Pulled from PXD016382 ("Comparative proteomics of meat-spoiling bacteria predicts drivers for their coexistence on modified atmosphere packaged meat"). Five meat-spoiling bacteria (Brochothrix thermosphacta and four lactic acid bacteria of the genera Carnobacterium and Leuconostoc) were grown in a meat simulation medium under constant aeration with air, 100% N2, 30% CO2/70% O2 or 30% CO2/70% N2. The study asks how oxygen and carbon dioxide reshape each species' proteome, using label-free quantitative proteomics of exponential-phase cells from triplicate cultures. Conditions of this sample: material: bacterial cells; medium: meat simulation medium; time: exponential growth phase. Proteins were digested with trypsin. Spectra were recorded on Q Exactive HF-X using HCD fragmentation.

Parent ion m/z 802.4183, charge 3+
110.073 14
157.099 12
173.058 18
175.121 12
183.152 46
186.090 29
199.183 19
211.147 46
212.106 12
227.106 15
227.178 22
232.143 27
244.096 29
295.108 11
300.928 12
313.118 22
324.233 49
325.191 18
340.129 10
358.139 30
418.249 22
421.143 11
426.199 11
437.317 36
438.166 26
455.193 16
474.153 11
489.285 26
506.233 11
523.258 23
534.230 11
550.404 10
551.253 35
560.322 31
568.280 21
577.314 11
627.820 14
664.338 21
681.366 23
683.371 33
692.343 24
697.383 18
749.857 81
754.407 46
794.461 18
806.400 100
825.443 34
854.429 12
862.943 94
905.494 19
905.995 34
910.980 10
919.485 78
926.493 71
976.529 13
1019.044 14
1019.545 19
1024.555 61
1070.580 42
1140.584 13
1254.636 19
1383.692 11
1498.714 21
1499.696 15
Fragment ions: {"y16++": 806.400, "y17++": 862.943, "y15++": 749.857, "y18++": 919.485, "y10+": 926.493, "y20++": 1024.555, "int PIL": 324.233, "int PI": 211.147, "int PI-CO": 183.152, "y8+": 754.407, "int PILL": 437.317, "b6-NH3+": 551.253, "y9+": 825.443, "y6+": 560.322, "b4+": 358.139, "int AN": 186.090, "b3+": 244.096, "y2+": 232.143, "y5+": 489.285, "b5-NH3+": 438.166, "y14++": 692.343, "b7+": 681.366, "y4+": 418.249, "int IL": 227.178, "b6+": 568.280, "b7-NH3+": 664.338, "y15+": 1498.714, "int IL-CO": 199.183, "y13+": 1254.636, "y7+": 697.383, "b2+": 173.058, "int NPI": 325.191, "b5+": 455.193, "immonium H": 110.073, "y13++": 627.820, "y12+": 1140.584, "y1+": 175.121, "int NP": 212.106, "int VG": 157.099, "y17-NH3++": 854.429, "int DEND": 474.153, "int PILLI": 550.404, "y18-NH3++": 910.980, "b4-H2O+": 340.129}
ID: GDANPILLIDENDVTAGHAASVGR - very likely, 95%
Calculated mass: 2404.1983 Da
Cleavages seen: 20 of 23
Order taken from the database: G1-D2, D13-V14, S21-V22